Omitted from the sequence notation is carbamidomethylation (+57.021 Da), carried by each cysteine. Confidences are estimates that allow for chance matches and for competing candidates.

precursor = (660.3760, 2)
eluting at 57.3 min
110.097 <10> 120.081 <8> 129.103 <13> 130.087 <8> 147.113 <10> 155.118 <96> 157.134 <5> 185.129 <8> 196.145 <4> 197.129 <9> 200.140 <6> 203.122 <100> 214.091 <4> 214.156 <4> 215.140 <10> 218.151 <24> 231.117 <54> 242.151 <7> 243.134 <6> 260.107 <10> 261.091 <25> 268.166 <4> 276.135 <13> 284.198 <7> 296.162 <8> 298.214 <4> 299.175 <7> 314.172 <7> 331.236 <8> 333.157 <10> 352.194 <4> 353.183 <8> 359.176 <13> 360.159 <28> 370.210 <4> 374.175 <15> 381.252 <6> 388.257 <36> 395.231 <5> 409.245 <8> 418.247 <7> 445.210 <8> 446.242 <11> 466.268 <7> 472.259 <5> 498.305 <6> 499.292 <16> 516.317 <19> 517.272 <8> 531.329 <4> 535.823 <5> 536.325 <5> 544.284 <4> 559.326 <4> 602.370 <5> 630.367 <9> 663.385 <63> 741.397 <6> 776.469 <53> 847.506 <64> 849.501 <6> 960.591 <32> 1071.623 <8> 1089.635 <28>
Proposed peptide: VMQ(+0.98)LALFQGIAK - high
Modified residues: deamidation on Q3
Formula: C61H102N14O16S
Precursor mass error: +4.2 ppm
Matched intensity: 71%
From protein: Peptidylprolyl isomerase domain and WD repeat-containing protein 1 (PPWD1, Q96BP3)
Species: Homo sapiens
Neutral mass: 1318.737 Da
Order not fixed by the main ion series: V1-M2
Explained peaks:
  203.122 a(2)
  847.506 y(8)
  663.385 y(6)
  231.117 b(2)
  776.469 y(7)
  388.257 y(4)
  960.591 y(9)
  360.159 b(3)
  1089.635 y(10)
  261.091 MQ(+0.98) internal
  218.151 y(2)
  516.317 y(5)
  499.292 y(5)-NH3
  374.175 MQ(+0.98)L internal
  276.135 FQ internal
  129.103 y(1)-H2O
  446.242 LFQG internal
  333.157 FQG internal
  147.113 y(1)
  215.140 Q(+0.98)L-CO internal
  120.081 imm(F)
  185.129 LA internal
  445.210 MQ(+0.98)LA internal
  130.087 y(1)-NH3
  331.236 y(3)
  299.175 QGI internal
  314.172 Q(+0.98)LA internal
  242.151 GIA internal
  200.140 y(2)-H2O
  243.134 Q(+0.98)L internal
  157.134 LA-CO internal
  370.210 QGIA internal
  544.284 b(5)
  298.214 LAL internal

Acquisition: The sample was sourced from Homo sapiens. Digestion of the proteins employed trypsin. Acquired with HCD fragmentation.